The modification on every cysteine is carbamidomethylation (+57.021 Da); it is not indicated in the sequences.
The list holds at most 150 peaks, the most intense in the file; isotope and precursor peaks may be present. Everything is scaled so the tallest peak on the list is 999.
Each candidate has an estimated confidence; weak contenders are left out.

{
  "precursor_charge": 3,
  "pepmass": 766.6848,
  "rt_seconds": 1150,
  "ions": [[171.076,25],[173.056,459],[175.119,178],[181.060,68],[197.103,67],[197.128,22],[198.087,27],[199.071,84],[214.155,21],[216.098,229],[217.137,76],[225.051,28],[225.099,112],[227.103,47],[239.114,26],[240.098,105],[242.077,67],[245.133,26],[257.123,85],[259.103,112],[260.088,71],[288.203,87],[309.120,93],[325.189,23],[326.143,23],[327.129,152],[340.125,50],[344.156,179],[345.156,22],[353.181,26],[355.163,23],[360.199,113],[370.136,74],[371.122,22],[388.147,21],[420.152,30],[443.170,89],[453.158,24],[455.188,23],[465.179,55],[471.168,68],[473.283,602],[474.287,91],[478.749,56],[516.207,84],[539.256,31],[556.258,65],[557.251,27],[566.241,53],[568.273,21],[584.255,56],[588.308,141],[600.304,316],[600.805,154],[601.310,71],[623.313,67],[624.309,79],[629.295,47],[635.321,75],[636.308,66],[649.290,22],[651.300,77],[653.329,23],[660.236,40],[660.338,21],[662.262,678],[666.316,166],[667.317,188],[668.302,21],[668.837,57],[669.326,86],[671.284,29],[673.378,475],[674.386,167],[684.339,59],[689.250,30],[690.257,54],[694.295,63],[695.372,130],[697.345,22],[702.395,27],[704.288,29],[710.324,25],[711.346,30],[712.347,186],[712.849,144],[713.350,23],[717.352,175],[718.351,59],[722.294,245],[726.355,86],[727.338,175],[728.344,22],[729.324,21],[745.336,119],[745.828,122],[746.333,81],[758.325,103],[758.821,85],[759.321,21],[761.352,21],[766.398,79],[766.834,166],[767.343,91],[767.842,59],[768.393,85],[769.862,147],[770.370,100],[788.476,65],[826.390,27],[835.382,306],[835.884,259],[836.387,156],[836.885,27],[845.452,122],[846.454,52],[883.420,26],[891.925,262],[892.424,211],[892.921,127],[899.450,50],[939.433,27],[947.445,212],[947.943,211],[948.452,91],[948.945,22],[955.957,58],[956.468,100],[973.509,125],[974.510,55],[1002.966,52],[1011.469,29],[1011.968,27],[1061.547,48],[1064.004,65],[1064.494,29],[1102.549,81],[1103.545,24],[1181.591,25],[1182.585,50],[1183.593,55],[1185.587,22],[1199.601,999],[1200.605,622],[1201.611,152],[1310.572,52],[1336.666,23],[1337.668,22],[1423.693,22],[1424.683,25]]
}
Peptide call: (carb)-ESQQLMDSHPEQKEDIGQR
Chance of being right: 99%
Formula: C92H148N30O37S
Theoretical neutral mass: 2297.0342 Da
Mass error: -0.7 ppm
Source protein: Spectrin beta chain, erythrocytic (SPTB, P11277)
Location: 1017-1035
Organism: Homo sapiens
Order taken from the database: G17-Q18
Fragment matches: b1+ 173.06, y1+ 175.12, int SH-CO 197.10, int SQ-H2O 198.09, int SQ 216.10, int LM-CO 217.14, int SH 225.10, int PE 227.10, b2-H2O+ 242.08, int LM 245.13, int QQ 257.12, b2+ 260.09, int SQQ-H2O 326.14, int DSH 340.13, int SQQ 344.16, int SQQ isotope 345.16, int PEQ 355.16, y3+ 360.20, b3-H2O+ 370.14, b3-NH3+ 371.12, b3+ 388.15, int MDSH 471.17, y4+ 473.28, y4+ isotope 474.29, y8-NH3++ 478.75, b4+ 516.21, y5+ 588.31, y10++ 600.30, y10++ isotope 600.81, y10++ 2nd isotope 601.31, b5+ 629.30, y11++ 668.84, y12++ 712.35, y12++ isotope 712.85, y12++ 2nd isotope 713.35, y6+ 717.35, y6+ isotope 718.35, y13-NH3++ 761.35, y13++ 769.86, y13++ isotope 770.37, y14++ 835.38, y14++ isotope 835.88, y14++ 2nd isotope 836.39, y14++ 3rd isotope 836.89, y7+ 845.45, y7+ isotope 846.45, y15-NH3++ 883.42, y15++ 891.93, y15++ isotope 892.42, y15++ 2nd isotope 892.92, y16-NH3++ 947.45, y16-NH3++ isotope 947.94, y16-NH3++ 2nd isotope 948.45, y16++ 955.96, y8+ 973.51, y8+ isotope 974.51, y17-NH3++ 1011.47, y17-NH3++ isotope 1011.97, y9+ 1102.55, y9+ isotope 1103.55, y10-H2O+ 1181.59, y10-NH3+ 1182.59, y10-NH3+ isotope 1183.59, y10+ 1199.60, y10+ isotope 1200.61, y10+ 2nd isotope 1201.61, y11+ 1336.67, y11+ isotope 1337.67, y12+ 1423.69

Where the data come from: Taxon: Homo sapiens. The sample: material: lung tissue; clinical group: adjacent non-tumor lung; method: label-free LC-MS/MS, Q Exactive, basic reversed-phase fractionation; fraction: bRPLC fraction 10. The proteins were cleaved with trypsin. Fragmented by HCD.